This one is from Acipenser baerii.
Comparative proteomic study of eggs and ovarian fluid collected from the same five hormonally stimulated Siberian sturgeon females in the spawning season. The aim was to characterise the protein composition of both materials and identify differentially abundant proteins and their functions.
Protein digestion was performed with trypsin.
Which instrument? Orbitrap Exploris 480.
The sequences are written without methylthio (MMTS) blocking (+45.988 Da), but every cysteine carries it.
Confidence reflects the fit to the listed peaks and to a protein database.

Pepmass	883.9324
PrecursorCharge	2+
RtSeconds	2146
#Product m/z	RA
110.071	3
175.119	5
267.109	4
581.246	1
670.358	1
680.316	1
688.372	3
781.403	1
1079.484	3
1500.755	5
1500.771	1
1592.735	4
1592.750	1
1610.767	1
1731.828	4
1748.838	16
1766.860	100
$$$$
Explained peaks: 175.12 (y1), 688.37 (y5), 1500.76 (y12), 267.11 (b2), 581.25 (b4), 680.32 (b5), 1079.48 (b9), 1592.75 (b13), 670.36 (y5-H2O), 1766.86 (p), 110.07 (immonium H)
Candidates, best first:
  HEWQVNGLDEIRDR	probable
PTMs: none
Formula: C75H115N25O25
Error: +0.4 ppm
Intensity explained: 83%
Backbone bonds with an ion: 5 of 13
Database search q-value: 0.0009
Precursor neutral mass: 1765.850 Da
Residues the ladder does not order: H1-E2, W3-Q4, N6-D9, E10-D13